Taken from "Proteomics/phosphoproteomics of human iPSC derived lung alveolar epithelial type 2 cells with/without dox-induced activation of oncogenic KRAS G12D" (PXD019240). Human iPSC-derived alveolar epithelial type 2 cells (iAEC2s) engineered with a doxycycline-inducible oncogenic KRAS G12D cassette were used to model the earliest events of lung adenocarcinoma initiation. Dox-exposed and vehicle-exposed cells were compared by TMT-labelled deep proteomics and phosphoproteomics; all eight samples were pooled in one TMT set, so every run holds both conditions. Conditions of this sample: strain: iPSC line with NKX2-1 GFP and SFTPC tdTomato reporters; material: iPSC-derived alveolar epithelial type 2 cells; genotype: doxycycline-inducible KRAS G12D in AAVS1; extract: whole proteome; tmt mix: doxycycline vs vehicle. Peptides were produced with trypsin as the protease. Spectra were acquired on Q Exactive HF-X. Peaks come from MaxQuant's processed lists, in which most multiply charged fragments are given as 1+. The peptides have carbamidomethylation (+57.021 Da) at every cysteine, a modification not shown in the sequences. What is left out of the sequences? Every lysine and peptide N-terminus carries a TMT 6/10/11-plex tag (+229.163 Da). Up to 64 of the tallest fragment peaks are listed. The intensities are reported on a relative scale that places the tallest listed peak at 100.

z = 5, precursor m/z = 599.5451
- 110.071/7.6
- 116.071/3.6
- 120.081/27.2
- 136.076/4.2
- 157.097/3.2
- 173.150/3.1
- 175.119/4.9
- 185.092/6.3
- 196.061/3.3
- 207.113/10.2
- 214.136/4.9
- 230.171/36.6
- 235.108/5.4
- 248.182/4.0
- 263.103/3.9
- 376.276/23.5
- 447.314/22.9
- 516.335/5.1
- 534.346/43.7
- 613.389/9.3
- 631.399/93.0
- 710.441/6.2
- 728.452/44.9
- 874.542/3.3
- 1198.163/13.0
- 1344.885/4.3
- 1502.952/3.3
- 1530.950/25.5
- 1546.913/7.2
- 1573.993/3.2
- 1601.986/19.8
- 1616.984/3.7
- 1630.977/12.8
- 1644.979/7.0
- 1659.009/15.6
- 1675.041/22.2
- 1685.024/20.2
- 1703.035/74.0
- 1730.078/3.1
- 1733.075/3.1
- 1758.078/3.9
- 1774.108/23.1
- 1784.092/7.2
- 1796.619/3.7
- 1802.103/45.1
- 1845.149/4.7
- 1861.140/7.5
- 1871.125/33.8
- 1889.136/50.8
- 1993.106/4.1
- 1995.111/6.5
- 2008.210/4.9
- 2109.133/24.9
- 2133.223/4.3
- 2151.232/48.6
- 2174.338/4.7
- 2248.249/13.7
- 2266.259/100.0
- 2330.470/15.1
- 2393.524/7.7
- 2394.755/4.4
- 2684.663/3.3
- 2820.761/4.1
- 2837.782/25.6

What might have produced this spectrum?
ETGKLKGEATVSFDDPPSAK (near certain, 99%)

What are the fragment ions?
120.081 = imm(F), 157.097 = int PS-28, 185.092 = int PS, 207.113 = int SF-28, 230.171 = intact tag, 235.108 = int SF, 263.103 = int FD, 376.276 = y1, 447.314 = y2, 516.335 = y3-18, 534.346 = y3, 613.389 = y4-18, 631.399 = y4, 710.441 = y5-18, 728.452 = y5, 874.542 = b4, 1344.885 = b6, 1502.952 = a8, 1530.950 = b8, 1573.993 = a9, 1601.986 = b9, 1675.041 = a10, 1685.024 = b10-18, 1703.035 = b10, 1774.108 = a11, 1784.092 = b11-18, 1802.103 = b11, 1861.140 = a12, 1871.125 = b12-18, 1889.136 = b12, 2133.223 = b14-18, 2151.232 = b14, 2248.249 = b15-18, 2266.259 = b15

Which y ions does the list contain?
y1, y2, y3, y4 and y5.